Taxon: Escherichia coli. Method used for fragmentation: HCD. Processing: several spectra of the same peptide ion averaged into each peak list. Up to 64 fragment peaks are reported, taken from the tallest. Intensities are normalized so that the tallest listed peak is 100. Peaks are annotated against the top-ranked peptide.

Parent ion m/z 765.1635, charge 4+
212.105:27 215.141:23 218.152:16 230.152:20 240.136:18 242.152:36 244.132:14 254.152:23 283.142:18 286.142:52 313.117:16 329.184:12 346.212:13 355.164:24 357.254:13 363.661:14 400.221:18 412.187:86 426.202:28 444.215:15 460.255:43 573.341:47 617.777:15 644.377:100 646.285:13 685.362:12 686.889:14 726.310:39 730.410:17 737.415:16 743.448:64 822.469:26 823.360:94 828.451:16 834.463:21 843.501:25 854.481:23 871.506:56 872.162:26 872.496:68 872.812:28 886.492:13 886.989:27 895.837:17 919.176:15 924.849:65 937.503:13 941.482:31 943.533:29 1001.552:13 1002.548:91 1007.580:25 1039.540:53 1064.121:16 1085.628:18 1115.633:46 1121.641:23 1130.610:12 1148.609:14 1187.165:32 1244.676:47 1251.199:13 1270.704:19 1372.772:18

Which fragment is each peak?
  215.141 internal IT
  218.152 y2
  230.152 internal TK
  242.152 internal LQ
  286.142 b3
  329.184 y3-NH3
  346.212 y3
  355.164 b4-H2O
  400.221 internal SALQ
  426.202 b5-H2O
  444.215 b5
  460.255 y4
  573.341 y5
  644.377 y6
  685.362 b7
  686.889 y12++
  737.415 y13++
  743.448 y7
  822.469 y15++
  834.463 y22+++
  854.481 y8-NH3
  871.506 y8
  872.162 y23+++
  872.496 y23+++ 13C
  886.989 y16++
  895.837 y24+++
  924.849 y25+++
  943.533 y17++
  1002.548 y9
  1007.580 y18++
  1064.121 y19++
  1115.633 y10
  1121.641 y20++
  1187.165 y21++
  1244.676 y11
  1251.199 y22++
  1372.772 y12

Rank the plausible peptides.
#1 DGISALQMDIKIEGITKEIMQVALNQAK | 0.99

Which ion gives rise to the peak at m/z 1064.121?
The signal at m/z 1064.121 is annotated y19++: the last 19 residues (IKIEGITKEIMQVALNQAK), charge 2+.

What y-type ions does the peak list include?
y2, y3, y4, y5, y6, y7, y8, y9, y10, y11, y12, y13, y15, y16, y17, y18, y19, y20, y21, y22, y23, y24 and y25.

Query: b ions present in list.
b3, b5 and b7.

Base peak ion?
It is y6 at m/z 644.377: the last 6 residues (ALNQAK), charge 1+.